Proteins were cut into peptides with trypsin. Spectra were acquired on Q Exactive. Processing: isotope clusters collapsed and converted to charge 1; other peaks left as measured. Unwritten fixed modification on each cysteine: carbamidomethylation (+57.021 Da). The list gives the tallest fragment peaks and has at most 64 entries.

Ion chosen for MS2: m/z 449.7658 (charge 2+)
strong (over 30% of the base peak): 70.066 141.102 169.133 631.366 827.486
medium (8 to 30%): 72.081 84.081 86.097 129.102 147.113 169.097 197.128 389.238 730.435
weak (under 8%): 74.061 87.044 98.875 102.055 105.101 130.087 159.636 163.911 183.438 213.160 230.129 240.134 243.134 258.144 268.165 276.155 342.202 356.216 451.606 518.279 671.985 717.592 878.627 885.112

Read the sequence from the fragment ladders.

Precursor (2+) at m/z 449.7658: neutral mass 897.517 Da.

y series (read from the C-terminus; start 19.018, water plus a proton):
y1 147.113: +128.095 = K
y2 276.155: +129.042 = E
y3 389.238: +113.083 = L/I
y4 518.279: +129.041 = E
y5 631.366: +113.087 = L/I
y6 730.435: +99.069 = V
y7 827.486: +97.051 = P
Difference between MH+ and the last y ion: 71.04 = A

b series read N-terminus first; origin at a proton (1.007):
b2 169.097: +168.090 = a gap that could be A + P
b3 268.165: +99.068 = V

The matched peptide reads APVLELEK and has a calculated mass of 897.517 Da. These steps cannot tell L from I.

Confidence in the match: confident
Ion assignments:
  70.066 imm(P)
  72.081 imm(V)
  84.081 imm(K-NH3)
  86.097 imm(L/I)
  102.055 imm(E)
  129.102 y(1)-H2O
  130.087 y(1)-NH3
  141.102 a(2)
  147.113 y(1)
  169.097 b(2)
  169.133 internal PV-CO
  197.128 internal PV
  213.160 internal VL
  243.134 internal LE
  258.144 y(2)-H2O
  268.165 b(3)
  276.155 y(2)
  342.202 internal VLE
  356.216 internal LEL
  389.238 y(3)
  518.279 y(4)
  631.366 y(5)
  730.435 y(6)
  827.486 y(7)